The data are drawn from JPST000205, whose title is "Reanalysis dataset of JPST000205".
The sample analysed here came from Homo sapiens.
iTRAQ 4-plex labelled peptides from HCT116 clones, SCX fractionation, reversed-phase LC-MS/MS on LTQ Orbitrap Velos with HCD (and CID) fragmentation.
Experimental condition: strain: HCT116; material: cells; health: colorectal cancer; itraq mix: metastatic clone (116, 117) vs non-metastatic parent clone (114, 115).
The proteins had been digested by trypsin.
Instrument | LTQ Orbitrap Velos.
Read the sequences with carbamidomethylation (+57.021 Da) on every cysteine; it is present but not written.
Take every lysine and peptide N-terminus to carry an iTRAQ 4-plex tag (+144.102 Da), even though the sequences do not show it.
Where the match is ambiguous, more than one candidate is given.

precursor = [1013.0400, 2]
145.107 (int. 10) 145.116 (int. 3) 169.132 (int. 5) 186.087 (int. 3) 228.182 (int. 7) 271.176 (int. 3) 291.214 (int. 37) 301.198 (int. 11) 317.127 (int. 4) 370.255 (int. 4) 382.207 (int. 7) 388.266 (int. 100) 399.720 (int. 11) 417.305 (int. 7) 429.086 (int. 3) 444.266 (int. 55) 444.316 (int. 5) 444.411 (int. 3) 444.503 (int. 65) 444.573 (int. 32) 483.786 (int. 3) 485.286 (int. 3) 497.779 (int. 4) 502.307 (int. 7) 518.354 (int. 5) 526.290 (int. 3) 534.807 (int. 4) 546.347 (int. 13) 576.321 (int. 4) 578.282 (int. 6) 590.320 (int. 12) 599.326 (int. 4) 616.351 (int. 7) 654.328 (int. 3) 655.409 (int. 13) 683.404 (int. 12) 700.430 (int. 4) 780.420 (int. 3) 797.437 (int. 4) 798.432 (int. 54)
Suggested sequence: KEHDPVGQMVNNPK
Match confidence: 99%
Modifications: only the fixed ones
Elemental formula: C79[13C]9H145N24[15N]3O25S
Explained intensity: 57%
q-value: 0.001
Neutral mass: 2024.065 Da
Order taken from the database: P5-G7, M9-V10
Ion assignments:
145.107 (int. 10)(intact tag) 145.116 (int. 3)(?) 169.132 (int. 5)(?) 186.087 (int. 3)(GQ internal) 228.182 (int. 7)(?) 271.176 (int. 3)(?) 291.214 (int. 37)(y1) 301.198 (int. 11)(?) 317.127 (int. 4)(GQM internal) 370.255 (int. 4)(y2-H2O) 382.207 (int. 7)(PVGQ internal) 388.266 (int. 100)(y2) 399.720 (int. 11)(?) 417.305 (int. 7)(b1) 429.086 (int. 3)(?) 444.266 (int. 55)(?) 444.316 (int. 5)(?) 444.411 (int. 3)(?) 444.503 (int. 65)(?) 444.573 (int. 32)(?) 483.786 (int. 3)(?) 485.286 (int. 3)(y3-NH3) 497.779 (int. 4)(?) 502.307 (int. 7)(y3) 518.354 (int. 5)(a2) 526.290 (int. 3)(b7^2) 534.807 (int. 4)(?) 546.347 (int. 13)(b2) 576.321 (int. 4)(?) 578.282 (int. 6)(?) 590.320 (int. 12)(b8^2) 599.326 (int. 4)(y4-NH3) 616.351 (int. 7)(y4) 654.328 (int. 3)(?) 655.409 (int. 13)(a3) 683.404 (int. 12)(b3) 700.430 (int. 4)(?) 780.420 (int. 3)(b4-H2O) 797.437 (int. 4)(?) 798.432 (int. 54)(b4)